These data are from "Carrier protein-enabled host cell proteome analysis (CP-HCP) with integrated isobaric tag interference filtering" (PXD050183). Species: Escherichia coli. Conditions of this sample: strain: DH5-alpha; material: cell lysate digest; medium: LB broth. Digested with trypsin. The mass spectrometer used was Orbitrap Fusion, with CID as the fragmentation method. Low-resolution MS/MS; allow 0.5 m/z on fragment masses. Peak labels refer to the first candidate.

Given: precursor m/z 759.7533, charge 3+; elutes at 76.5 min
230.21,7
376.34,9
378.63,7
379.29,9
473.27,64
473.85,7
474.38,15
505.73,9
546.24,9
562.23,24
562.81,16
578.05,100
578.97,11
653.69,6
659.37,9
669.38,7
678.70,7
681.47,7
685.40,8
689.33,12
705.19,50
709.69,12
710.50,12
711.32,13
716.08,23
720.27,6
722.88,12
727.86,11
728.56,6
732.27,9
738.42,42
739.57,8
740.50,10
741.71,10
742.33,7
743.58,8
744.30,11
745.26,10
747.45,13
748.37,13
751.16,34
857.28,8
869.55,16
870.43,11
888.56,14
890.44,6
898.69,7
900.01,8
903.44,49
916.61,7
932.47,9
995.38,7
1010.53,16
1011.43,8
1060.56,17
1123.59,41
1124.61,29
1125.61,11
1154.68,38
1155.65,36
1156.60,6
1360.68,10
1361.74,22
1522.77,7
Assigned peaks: 376.34 is y(1) +K(tmt) | 473.27 is y(2) +P | 659.37 is y(3) +W | 378.63 is y(4)++ +P | 869.55 is y(5) +L | 1154.68 is y(8) +PGM | 578.05 is y(8)++ | 890.44 is y(16)++ | 738.42 is b(8) | 1010.53 is b(12) | 505.73 is b(12)++ | 1123.59 is b(13) +I | 562.23 is b(13)++ | 705.19 is b(16)++ +PGM | 903.44 is b(19)++ +LPW | 1522.77 is y(13)-NH3 | 916.61 is y(17)-H2O++ | 739.57 is b(8) M+1 | 870.43 is y(5) M+1 | 1011.43 is b(12) M+1 | 1124.61 is b(13) M+1
Sequence: RAEAAPAATGGGIPGMLPWPK(tmt)
Reliability: very strong, 99%
Chemical formula: C100[13C]4H166N27[15N]O27S; Cleavages seen: 9 of 20; Protein: Dihydrolipoyllysine-residue acetyltransferase component of pyruvate dehydrogenase complex (aceF, P06959); Location: 371-391; Observed mass: 2276.238 Da